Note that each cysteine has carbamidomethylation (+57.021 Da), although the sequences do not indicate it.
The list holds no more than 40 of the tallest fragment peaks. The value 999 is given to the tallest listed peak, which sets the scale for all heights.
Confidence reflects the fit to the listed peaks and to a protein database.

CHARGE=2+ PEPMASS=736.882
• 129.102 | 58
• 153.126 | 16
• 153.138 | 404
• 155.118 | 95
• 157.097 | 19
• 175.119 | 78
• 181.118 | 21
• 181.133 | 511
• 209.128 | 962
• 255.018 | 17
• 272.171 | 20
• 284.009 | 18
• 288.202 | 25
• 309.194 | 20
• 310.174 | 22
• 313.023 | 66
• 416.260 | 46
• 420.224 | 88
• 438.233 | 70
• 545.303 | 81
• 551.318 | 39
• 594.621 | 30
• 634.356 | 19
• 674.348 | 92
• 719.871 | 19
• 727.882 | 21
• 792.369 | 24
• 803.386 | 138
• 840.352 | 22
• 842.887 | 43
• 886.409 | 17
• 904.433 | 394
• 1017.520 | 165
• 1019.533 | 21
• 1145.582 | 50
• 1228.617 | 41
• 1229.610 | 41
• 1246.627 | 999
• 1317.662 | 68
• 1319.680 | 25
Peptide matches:
1. (ac)-LATQLTEEEQIR (99%)
Modified residues: acetylation on the N-terminus
Formula: C62H105N17O24
Bond coverage: 11 of 11
Organism: Homo sapiens
Observed mass: 1471.749 Da
Marked peaks: y1 = 175.12 | b2-H2O = 209.13 | y2 = 288.20 | b3-H2O = 310.17 | y3 = 416.26 | b4-H2O = 438.23 | y4 = 545.30 | b5-H2O = 551.32 | y5 = 674.35 | precursor-H2O²⁺ = 727.88 | y6 = 803.39 | y7 = 904.43 | y8 = 1017.52 | y9 = 1145.58 | y10-H2O = 1228.62 | y10-NH3 = 1229.61 | y10 = 1246.63 | y11 = 1317.66

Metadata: Sample organism: Homo sapiens. Digestion protease: trypsin. Fragmentation mode: HCD.